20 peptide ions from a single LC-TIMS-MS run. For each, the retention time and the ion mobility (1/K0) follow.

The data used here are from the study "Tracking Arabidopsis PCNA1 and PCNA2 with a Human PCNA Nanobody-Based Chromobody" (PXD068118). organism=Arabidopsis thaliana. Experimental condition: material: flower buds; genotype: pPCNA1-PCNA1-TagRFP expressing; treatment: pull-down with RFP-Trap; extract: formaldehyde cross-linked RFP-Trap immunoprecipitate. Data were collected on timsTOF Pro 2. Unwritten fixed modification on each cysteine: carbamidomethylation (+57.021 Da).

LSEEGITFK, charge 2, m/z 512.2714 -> 1/K0 0.835, RT 31.6 min
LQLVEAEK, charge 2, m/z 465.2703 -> 1/K0 0.809, RT 24.2 min
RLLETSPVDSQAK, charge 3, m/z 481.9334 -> 1/K0 0.792, RT 19.1 min
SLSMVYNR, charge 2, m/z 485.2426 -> 1/K0 0.815, RT 24.2 min
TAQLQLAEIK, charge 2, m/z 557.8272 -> 1/K0 0.877, RT 38.1 min
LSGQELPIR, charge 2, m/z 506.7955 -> 1/K0 0.825, RT 29.8 min
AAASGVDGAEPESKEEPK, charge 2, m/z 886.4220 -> 1/K0 1.130, RT 12.2 min
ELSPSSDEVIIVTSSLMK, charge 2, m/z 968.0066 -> 1/K0 1.133, RT 72.8 min
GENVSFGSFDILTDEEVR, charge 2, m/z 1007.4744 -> 1/K0 1.153, RT 69.9 min
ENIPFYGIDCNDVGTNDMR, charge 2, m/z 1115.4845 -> 1/K0 1.190, RT 55.7 min
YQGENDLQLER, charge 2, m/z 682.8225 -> 1/K0 0.950, RT 22.7 min
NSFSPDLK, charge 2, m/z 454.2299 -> 1/K0 0.781, RT 22.9 min
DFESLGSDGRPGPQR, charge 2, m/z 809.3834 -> 1/K0 1.063, RT 21.5 min
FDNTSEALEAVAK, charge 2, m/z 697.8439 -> 1/K0 0.982, RT 36.9 min
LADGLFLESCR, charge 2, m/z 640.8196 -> 1/K0 0.931, RT 49.3 min
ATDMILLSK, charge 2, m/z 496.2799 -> 1/K0 0.817, RT 41.0 min
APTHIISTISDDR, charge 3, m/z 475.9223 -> 1/K0 0.776, RT 25.4 min
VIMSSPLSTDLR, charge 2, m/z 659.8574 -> 1/K0 0.943, RT 47.8 min
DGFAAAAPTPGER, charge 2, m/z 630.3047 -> 1/K0 0.899, RT 23.0 min
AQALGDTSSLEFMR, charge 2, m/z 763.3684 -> 1/K0 0.996, RT 49.5 min